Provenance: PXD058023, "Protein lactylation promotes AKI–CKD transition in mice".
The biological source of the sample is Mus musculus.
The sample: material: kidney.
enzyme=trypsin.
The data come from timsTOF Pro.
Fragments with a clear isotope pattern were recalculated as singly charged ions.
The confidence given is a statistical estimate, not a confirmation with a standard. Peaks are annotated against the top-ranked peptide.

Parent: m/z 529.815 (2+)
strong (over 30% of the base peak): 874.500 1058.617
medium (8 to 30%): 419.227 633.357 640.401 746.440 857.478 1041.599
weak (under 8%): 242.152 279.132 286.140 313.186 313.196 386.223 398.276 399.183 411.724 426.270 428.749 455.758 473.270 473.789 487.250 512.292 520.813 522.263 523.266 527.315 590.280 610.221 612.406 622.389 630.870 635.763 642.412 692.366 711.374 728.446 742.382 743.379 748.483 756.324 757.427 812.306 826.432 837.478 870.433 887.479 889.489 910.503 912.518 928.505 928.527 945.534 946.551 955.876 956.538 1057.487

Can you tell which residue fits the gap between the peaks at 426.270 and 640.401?
Taking the difference yields 214.131, in agreement with lysine (K) with hydroxyisobutyrylation, residue mass 214.132.

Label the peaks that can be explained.
1058.617,prec
874.500,y7
746.440,y6
633.357,y5
857.478,y7-NH3
640.401,b5
419.227,y4
945.534,y8
837.478,b7-H2O
428.749,y7-H2O^2
612.406,a5
473.270,y8^2
527.315,internal-AQLK[hydroxyisobutyryl]
912.518,b8
313.186,b3
928.505,y8-NH3
426.270,b4
520.813,prec-H2O^2
487.250,internal-K[hydroxyisobutyryl]SQG
622.389,b5-H2O
398.276,a4

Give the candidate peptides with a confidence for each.
LAQLK[hydroxyisobutyryl]SQGK (confidence 90%)

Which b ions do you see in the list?
b3, b4, b5 and b8.